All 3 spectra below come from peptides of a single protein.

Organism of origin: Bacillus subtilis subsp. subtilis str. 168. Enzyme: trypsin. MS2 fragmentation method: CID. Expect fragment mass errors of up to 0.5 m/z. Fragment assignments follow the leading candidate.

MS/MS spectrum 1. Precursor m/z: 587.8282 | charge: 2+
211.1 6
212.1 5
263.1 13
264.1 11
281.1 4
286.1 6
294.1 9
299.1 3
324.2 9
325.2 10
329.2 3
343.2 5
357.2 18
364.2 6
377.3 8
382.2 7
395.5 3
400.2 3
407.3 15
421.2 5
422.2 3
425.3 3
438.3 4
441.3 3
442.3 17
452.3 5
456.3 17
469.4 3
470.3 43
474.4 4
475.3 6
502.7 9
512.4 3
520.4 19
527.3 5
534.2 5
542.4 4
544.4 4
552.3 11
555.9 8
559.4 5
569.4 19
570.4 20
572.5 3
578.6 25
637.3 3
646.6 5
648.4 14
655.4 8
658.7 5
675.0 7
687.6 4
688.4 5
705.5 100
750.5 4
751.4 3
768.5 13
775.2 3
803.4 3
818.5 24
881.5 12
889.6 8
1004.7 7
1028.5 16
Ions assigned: 286.1 is b3; 294.1 is y2; 329.2 is a4; 357.2 is b4; 407.3 is y3; 442.3 is a5; 452.3 is b5-H2O; 470.3 is b5; 520.4 is y4; 527.3 is b6; 559.4 is y10^2; 637.3 is b7-H2O; 648.4 is y5; 655.4 is b7; 688.4 is y6-NH3; 705.5 is y6; 750.5 is b8-H2O; 768.5 is b8; 818.5 is y7; 881.5 is b9; 889.6 is y8; 1004.7 is y9; 1028.5 is b10
Matches:
- GLDALGQLLM(ox)K 99%

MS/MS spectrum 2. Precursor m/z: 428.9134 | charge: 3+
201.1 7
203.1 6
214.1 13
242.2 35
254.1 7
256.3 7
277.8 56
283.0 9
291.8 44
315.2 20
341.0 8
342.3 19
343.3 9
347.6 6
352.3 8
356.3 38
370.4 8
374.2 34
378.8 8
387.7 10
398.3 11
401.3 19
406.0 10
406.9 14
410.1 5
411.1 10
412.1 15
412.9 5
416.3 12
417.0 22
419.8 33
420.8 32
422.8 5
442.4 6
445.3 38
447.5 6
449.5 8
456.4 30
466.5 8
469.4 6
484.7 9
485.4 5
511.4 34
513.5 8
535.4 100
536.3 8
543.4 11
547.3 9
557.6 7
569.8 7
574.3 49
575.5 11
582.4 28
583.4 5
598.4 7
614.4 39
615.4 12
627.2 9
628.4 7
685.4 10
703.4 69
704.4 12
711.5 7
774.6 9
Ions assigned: 242.2 is a2 or y2-H2O; 256.3 is b4^2; 291.8 is b5^2; 352.3 is y7^2; 356.3 is b6^2 or y4-H2O; 374.2 is y4; 387.7 is y8^2; 398.3 is b3; 445.3 is y5; 456.4 is b8^2; 484.7 is b9^2; 511.4 is b4; 513.5 is b10^2; 569.8 is b11^2; 574.3 is y6; 575.5 is y6 isotope; 582.4 is b5; 583.4 is b5 isotope; 703.4 is y7; 704.4 is y7 isotope; 711.5 is b6
Matches:
- IRQIAEEAGGIK 99%

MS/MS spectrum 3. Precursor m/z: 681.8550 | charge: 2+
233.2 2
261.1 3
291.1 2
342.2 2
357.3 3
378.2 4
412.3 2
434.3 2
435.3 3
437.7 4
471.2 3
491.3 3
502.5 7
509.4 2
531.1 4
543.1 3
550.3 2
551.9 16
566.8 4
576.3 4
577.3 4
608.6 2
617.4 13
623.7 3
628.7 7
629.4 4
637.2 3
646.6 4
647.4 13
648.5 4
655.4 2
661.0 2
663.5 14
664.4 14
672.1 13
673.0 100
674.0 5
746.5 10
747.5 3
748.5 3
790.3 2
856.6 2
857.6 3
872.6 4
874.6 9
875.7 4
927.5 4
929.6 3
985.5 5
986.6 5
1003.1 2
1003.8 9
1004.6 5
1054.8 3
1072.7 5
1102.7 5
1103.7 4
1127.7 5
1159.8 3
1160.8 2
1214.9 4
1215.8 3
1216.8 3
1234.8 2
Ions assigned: 233.2 is a2; 261.1 is b2; 291.1 is y3; 342.2 is b3-H2O; 378.2 is y4; 471.2 is b4-H2O; 491.3 is y5; 551.9 is y10^2; 617.4 is b5; 647.4 is y6; 648.5 is y6 isotope; 673.0 is precursor-H2O^2; 746.5 is y7; 747.5 is y7 isotope; 856.6 is y8-H2O; 857.6 is y8-NH3; 872.6 is b7; 874.6 is y8; 875.7 is y8 isotope; 986.6 is y9-NH3; 1003.8 is y9; 1004.6 is y9 isotope; 1072.7 is b9; 1102.7 is y10; 1103.7 is y10 isotope; 1159.8 is b10; 1160.8 is b10 isotope
Matches:
- EMVEQVRLSSGK 99%

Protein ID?
Methyl-accepting chemotaxis protein McpC (mcpC, P54576).

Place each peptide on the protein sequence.
EMVEQVRLSSGK (347-358), IRQIAEEAGGIK (412-423), GLDALGQLLMK (436-446).

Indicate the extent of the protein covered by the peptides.
The peptides cover 35 of the 655 residues, i.e. 5%.